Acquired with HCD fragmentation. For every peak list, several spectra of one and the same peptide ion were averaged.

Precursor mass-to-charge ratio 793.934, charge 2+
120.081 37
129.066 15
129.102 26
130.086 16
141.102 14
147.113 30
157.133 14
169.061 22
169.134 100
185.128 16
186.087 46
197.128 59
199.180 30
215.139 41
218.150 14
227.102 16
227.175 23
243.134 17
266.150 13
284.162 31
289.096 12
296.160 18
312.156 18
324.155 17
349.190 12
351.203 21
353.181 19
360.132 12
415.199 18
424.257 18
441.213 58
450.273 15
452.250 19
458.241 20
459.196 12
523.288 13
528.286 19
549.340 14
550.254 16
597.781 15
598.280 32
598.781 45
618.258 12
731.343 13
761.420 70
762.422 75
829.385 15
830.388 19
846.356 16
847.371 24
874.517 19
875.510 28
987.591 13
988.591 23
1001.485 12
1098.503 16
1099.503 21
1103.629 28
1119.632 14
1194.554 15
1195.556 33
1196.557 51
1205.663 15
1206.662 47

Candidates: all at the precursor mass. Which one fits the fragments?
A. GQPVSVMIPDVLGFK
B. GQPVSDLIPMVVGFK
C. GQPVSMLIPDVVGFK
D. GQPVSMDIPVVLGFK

Answer C: GQPVSMLIPDVVGFK.

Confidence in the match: confident, 99%
Assignments: imm. F = 120.08; y1-H2O = 129.10; y1-NH3 = 130.09; y1 = 147.11; b2-NH3 = 169.06; b2 = 186.09; y3 = 351.20; y4 = 450.27; y5 = 549.34; y7 = 761.42; y9 = 987.59; y11 = 1205.66